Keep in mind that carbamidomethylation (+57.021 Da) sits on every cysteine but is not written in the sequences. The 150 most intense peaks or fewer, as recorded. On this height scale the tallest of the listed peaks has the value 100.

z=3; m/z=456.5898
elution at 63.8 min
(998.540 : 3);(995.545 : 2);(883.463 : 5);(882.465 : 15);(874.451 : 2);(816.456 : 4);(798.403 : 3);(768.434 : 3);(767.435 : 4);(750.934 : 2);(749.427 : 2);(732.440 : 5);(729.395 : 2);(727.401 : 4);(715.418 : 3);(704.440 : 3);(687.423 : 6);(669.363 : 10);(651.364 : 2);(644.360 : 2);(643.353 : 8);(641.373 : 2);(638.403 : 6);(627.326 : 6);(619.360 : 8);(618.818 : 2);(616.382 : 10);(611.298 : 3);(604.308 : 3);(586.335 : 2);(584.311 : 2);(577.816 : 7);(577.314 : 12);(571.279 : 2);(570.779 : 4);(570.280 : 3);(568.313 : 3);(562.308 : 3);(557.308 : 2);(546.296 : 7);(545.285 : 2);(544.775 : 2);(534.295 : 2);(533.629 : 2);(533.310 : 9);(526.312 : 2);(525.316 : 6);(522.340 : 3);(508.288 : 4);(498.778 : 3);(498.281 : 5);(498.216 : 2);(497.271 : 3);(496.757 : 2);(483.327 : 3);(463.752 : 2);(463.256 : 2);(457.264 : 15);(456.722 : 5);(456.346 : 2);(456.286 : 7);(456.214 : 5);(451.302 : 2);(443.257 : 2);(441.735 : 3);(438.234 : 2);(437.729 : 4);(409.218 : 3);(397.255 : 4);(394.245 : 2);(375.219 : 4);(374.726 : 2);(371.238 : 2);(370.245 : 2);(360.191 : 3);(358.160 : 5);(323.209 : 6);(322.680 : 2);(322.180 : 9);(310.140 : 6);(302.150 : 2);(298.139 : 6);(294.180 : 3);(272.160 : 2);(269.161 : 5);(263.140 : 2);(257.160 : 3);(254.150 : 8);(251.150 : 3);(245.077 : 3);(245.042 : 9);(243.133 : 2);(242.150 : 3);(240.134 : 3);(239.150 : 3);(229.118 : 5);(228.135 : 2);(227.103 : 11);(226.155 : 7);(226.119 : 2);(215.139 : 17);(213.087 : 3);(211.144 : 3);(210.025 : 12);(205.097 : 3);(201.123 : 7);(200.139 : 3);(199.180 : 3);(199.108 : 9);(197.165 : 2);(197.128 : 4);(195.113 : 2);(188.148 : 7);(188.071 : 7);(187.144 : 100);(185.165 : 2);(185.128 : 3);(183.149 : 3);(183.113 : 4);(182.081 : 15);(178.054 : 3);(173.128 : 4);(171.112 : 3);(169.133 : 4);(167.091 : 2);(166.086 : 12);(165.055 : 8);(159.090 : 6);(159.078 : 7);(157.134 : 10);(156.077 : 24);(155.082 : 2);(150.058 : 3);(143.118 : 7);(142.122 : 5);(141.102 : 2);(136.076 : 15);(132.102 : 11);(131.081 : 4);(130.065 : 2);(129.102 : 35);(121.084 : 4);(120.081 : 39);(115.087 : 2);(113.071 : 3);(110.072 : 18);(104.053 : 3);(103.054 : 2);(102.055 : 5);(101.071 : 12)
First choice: TIGTIDEIQKLH (prob. 99%)
Mods: none
Molecular formula: C60H102N16O20
Error: +1.4 ppm
Explained intensity: 35%
Cleavages seen: 10 of 11
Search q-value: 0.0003
From protein: DNA damage-binding protein 1 (DDB1, Q16531)
Residues the ladder does not order: T1-I2
Marked peaks: a2 187.144 | y1 156.077 | H immonium 110.072 | b2 215.139 | y7 882.465 | Q immonium 101.071 | y10^2+ 577.314 | b3-18 254.150 | a2 iso1 188.148 | y10^2+ iso1 577.816 | y4 525.316 | y5 638.403 | E immonium 102.055 | y7 iso1 883.463 | y8^2+ 498.281 | internal IDE 358.160 | y2 269.161 | y6 767.435 | y3 397.255 | b2-18 197.128 | y4-17 508.288 | y6-18^2+ 375.219 | y7^2+ 441.735 | y10-18^2+ 568.313 | y6 iso1 768.434 | y2-18 251.150 | y8^2+ iso1 498.778 | internal IQKL 483.327 | internal IQK 370.245 | y8 995.545 | y6-18 749.427 | b3 272.160

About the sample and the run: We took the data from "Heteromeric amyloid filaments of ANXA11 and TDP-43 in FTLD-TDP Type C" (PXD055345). Sample source (organism): Homo sapiens. Sample conditions: material: prefrontal cortex, sarkosyl-insoluble filament extract; clinical group: FTLD-TDP type C; extract: sarkosyl-insoluble, chymotrypsin digest; fraction: 3. Protein digestion was performed with chymotrypsin. MS2 spectra: HCD, acquired on Q Exactive Plus.